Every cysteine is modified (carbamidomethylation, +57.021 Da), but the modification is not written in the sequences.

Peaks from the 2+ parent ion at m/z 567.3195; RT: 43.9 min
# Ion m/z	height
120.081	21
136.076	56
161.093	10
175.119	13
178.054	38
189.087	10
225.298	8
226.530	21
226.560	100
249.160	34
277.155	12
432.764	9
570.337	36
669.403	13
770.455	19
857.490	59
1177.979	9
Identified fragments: 175.119: y1 +R, 570.337: y6, 669.403: y7 +V, 770.455: y8 +T, 857.490: y9 +S, 277.155: b2 +LY, 249.160: a2, 161.093: int(ST-CO), 189.087: int(ST), 136.076: imm(Y)
Possible peptides:
1) LYSTVGAGLPR, 99%
Modified residues: none
Explained intensity: 56%
Cleavages seen: 5 of 10
Protein: Cytochrome P450 (FOMPIDRAFT_1054988, S8EY90)
Location: 420-430
Residues the ladder does not order: L1-Y2, G6-P10

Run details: Organism of origin: Fomitopsis pinicola. Shotgun proteomics compared the brown-rot fungus Fomitopsis pinicola grown in solid-state culture on pine wood under normoxia (air) and anoxia (nitrogen). The aim was to characterise the molecular changes, including wood-degrading enzymes, induced by each atmosphere. The proteins underwent trypsin digestion. The instrument in this experiment was Orbitrap Exploris 480.